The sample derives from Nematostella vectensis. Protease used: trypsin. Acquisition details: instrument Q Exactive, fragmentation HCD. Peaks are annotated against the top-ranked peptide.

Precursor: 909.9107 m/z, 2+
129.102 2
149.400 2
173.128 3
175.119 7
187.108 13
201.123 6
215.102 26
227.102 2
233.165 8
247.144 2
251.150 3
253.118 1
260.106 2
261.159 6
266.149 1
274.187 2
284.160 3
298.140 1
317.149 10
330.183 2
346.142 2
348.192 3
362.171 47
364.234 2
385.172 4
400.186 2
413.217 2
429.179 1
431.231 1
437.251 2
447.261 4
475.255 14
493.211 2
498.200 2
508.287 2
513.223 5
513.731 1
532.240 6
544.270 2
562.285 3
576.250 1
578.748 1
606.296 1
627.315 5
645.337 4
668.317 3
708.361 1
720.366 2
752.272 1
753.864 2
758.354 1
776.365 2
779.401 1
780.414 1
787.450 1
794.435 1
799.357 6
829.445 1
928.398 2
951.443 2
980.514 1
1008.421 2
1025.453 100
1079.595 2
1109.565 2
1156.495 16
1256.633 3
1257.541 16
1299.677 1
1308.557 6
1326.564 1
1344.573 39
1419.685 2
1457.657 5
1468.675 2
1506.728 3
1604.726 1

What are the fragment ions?
mz,ion
175.119,y1 +R
274.187,y2 +V
437.251,y3 +Y
508.287,y4 +A
668.317,y5 +C[Carbamidomethyl]
799.357,y6 +M
928.398,y7 +E
1025.453,y8 +P
1156.495,y9 +M
578.748,y9^2
1257.541,y10 +T
1344.573,y11 +S
1457.657,y12 +I
1604.726,y13 +F
215.102,b2 +DV
362.171,b3 +F
475.255,b4 +I
562.285,b5 +S
1008.421,y8-NH3
1326.564,y11-H2O
776.365,b7-H2O
187.108,a2
447.261,a4
173.128,int. IS-CO
201.123,int. IS
227.102,int. PE
233.165,int. FI-CO
247.144,int. VF
261.159,int. FI
330.183,int. FIS-H2O
348.192,int. FIS
752.272,int. PEMC[Carbamidomethyl]AY

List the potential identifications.
DVFISTMPEMC[Carbamidomethyl]AYVR
Confidence: 99%

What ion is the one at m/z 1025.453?
Identity of m/z 1025.453: y8 - the last 8 residues (PEMCAYVR), charge 1+.

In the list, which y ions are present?
y1, y2, y3, y4, y5, y6, y7, y8, y9, y10, y11, y12 and y13.